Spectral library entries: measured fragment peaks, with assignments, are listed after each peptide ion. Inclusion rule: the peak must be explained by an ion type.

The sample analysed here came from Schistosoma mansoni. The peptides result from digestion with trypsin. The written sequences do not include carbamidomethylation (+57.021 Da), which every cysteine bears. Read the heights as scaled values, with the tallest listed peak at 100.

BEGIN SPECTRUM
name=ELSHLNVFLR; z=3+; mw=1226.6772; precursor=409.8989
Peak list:
86.097: 100.00 = Imm-L/I
110.071: 35.57 = Imm-H
120.081: 69.04 = Imm-F
158.092: 9.57 = y1-NH3
173.128: 6.82 = int. LS-CO
175.118: 50.54 = y1
197.103: 10.14 = int. SH-CO
201.123: 4.65 = int. LS
215.138: 10.11 = a2
223.155: 4.02 = int. HL-CO
225.098: 36.99 = int. SH
225.121: 5.31 = b2-H2O
233.164: 10.47 = int. FL-CO
251.149: 4.12 = int. HL
261.160: 4.40 = int. FL
271.175: 12.61 = y2-NH3
288.202: 51.27 = y2
338.181: 9.41 = int. LSH
365.192: 4.42 = int. HLN
418.245: 4.99 = y3-NH3
435.270: 50.44 = y3
449.214: 40.84 = b4-H2O
452.226: 5.13 = int. SHLN
562.297: 16.05 = b5-H2O
648.381: 16.43 = y5
676.340: 22.52 = b6-H2O
761.464: 21.98 = y6
898.522: 4.82 = y7
END SPECTRUM
How sure: 99%